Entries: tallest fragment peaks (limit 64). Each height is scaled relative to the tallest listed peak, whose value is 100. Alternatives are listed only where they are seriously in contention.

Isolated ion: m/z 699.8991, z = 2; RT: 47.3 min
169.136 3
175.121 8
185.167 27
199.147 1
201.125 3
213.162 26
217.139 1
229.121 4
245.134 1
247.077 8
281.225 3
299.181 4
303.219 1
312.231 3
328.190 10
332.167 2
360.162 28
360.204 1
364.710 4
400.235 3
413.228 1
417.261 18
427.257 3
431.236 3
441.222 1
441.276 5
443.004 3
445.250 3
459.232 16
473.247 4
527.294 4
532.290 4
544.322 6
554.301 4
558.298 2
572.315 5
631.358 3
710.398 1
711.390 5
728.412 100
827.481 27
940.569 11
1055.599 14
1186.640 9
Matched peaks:
175.121,y1
303.219,y2
417.261,y3
532.290,y4
631.358,y5
728.412,y6
364.710,y6++
827.481,y7
940.569,y8
1055.599,y9
1186.640,y10
213.162,b2
459.232,b4
572.315,b5
400.235,y3-NH3
710.398,y6-H2O
711.390,y6-NH3
441.222,b4-H2O
554.301,b5-H2O
185.167,a2
431.236,a4
544.322,a5
201.125,DI-CO internal
217.139,LM-CO internal
229.121,DI internal
245.134,LM internal
247.077,MD internal
328.190,DIV internal
360.162,LMD internal
473.247,LMDI internal
Best match: VLMDIVPVDNKR, 0.99
Elemental formula: C61H107N17O18S
Monoisotopic mass: 1397.7701 Da
Precursor error: +9.7 ppm
Matched intensity: 90%
From protein: T-box transcription factor TBX20 (TBX20, Q9UMR3)
Position in protein: 148-159

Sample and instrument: Source organism: Homo sapiens. Fragmentation technique: HCD.